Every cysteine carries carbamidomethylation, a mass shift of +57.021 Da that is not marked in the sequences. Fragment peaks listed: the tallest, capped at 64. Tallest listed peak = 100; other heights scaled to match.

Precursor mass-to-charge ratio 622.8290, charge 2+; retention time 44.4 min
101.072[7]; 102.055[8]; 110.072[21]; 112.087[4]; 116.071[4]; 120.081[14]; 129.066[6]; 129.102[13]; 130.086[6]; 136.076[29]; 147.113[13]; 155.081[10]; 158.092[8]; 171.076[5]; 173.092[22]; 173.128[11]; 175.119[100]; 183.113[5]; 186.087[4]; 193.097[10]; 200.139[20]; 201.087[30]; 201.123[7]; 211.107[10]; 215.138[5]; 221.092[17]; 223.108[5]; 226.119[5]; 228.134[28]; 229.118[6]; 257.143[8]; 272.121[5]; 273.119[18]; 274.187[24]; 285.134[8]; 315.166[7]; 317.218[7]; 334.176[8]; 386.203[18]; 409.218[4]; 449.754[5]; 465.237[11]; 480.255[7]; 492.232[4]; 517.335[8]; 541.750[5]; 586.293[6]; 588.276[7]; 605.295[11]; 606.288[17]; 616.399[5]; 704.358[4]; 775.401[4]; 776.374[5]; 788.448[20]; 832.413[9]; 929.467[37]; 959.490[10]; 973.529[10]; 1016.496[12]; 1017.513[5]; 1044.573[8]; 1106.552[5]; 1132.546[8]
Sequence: AEAGQGDVSIGIK (high)
Modified residues: none; Molecular formula: C52H89N15O20; Calculated monoisotopic mass: 1243.6408 Da; Mass error: +2.1 ppm; Intensity explained: 22%; Cleavages seen: 7 of 12; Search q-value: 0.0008; Protein match: Filamin-A (FLNA, P21333); Species: Homo sapiens; Measured neutral mass: 1243.643 Da; Peptide ends: one end was not made by the enzyme
Labelled peaks:
101.072[7] imm Q; 102.055[8] imm E; 110.072[21] n/a; 112.087[4] n/a; 116.071[4] n/a; 120.081[14] n/a; 129.066[6] n/a; 129.102[13] y1-H2O; 130.086[6] y1-NH3; 136.076[29] n/a; 147.113[13] y1; 155.081[10] n/a; 158.092[8] n/a; 171.076[5] n/a; 173.092[22] a2; 173.128[11] n/a; 175.119[100] n/a; 183.113[5] n/a; 186.087[4] n/a; 193.097[10] n/a; 200.139[20] n/a; 201.087[30] b2; 201.123[7] n/a; 211.107[10] n/a; 215.138[5] n/a; 221.092[17] n/a; 223.108[5] n/a; 226.119[5] n/a; 228.134[28] n/a; 229.118[6] n/a; 257.143[8] n/a; 272.121[5] b3; 273.119[18] n/a; 274.187[24] n/a; 285.134[8] n/a; 315.166[7] n/a; 317.218[7] y3; 334.176[8] n/a; 386.203[18] n/a; 409.218[4] n/a; 449.754[5] y9-H2O^2+; 465.237[11] n/a; 480.255[7] n/a; 492.232[4] n/a; 517.335[8] y5; 541.750[5] n/a; 586.293[6] n/a; 588.276[7] n/a; 605.295[11] n/a; 606.288[17] n/a; 616.399[5] y6; 704.358[4] n/a; 775.401[4] n/a; 776.374[5] n/a; 788.448[20] y8; 832.413[9] n/a; 929.467[37] n/a; 959.490[10] n/a; 973.529[10] y10; 1016.496[12] n/a; 1017.513[5] n/a; 1044.573[8] y11; 1106.552[5] n/a; 1132.546[8] n/a

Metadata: The sample was obtained from Homo sapiens. Sample details: material: tumor tissue; clinical group: papillary craniopharyngioma. The sample was digested using trypsin. Acquired on Q Exactive Plus with HCD.